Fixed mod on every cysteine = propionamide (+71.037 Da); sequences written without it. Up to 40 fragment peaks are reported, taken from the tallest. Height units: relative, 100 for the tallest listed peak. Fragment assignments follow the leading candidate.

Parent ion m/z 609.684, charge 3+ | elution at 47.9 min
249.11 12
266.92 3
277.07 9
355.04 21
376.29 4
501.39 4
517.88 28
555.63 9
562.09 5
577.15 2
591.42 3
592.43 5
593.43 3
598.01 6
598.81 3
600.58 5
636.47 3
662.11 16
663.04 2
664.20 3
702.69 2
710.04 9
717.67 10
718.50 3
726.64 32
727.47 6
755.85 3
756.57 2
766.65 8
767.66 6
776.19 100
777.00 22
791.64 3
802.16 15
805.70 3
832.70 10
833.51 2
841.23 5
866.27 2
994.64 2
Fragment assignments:
501.39,y(5)
994.64,y(9)
562.09,y(10) 2+
662.11,y(12) 2+
726.64,y(13) 2+
776.19,y(14) 2+
517.88,y(14) 3+
832.70,y(15) 2+
555.63,y(15) 3+
277.07,b(2)
376.29,b(3)
592.43,b(5)
664.20,b(11) 2+
841.23,b(15) 2+
717.67,y(13)-H2O 2+
249.11,a(2)
Peptide candidates:
* YLVESLKNEHLLAVAK (99%)
Intensity explained: 64%
Order not fixed by the main ion series: N8-L11, L12-A15

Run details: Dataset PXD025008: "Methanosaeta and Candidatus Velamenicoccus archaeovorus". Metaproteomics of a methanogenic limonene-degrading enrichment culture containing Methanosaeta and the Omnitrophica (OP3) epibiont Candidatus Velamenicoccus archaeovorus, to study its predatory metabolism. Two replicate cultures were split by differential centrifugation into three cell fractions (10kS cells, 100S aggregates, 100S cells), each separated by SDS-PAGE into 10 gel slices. Experimental condition: run type: fraction series; organism: Methanosaeta and Candidatus Velamenicoccus archaeovorus (enrichment culture); material: cells; medium: methanogenic medium with limonene as carbon source; extract: 10 000 S pellet (10kS cells); fraction: gel slice 04. The peptides come from proteins digested with trypsin. Acquisition details: instrument LTQ Orbitrap Velos, fragmentation CID. Low-resolution MS/MS; allow 0.5 m/z on fragment masses.